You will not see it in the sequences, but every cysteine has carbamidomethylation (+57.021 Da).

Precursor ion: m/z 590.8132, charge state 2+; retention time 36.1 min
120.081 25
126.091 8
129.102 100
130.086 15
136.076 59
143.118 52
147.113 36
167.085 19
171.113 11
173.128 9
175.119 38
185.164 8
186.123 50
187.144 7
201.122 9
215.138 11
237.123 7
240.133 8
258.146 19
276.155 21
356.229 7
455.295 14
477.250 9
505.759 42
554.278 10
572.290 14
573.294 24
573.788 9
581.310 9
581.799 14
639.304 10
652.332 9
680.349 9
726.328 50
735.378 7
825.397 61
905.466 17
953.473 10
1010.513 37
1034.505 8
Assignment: GIGKVSSFEEK, secure
Modifications: none | Elemental formula: C52H85N13O18 | Precursor error: -1.4 ppm | Bond coverage: 7 of 10 | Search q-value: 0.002 | Protein: Malate dehydrogenase, mitochondrial (MDH2, P40926) | Protein positions: 304-314 | Cleavage: one end was not made by the enzyme
Fragment annotation: 147.11 y1, 276.16 y2, 639.30 y5, 726.33 y6, 825.40 y7, 477.25 y8^2, 1010.51 y9, 505.76 y9^2, 171.11 b2, 356.23 b4, 455.30 b5, 905.47 b9, 1034.51 b10, 129.10 y1-H2O, 130.09 y1-NH3, 258.15 y2-H2O, 143.12 a2, 186.12 internal GK, 120.08 F immonium

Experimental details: The sample is from Homo sapiens. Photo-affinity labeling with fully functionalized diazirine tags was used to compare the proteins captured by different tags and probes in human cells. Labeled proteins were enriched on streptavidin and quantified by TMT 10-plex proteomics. Proteins were cut into peptides with trypsin. Run on Orbitrap Fusion Lumos, fragmented with HCD.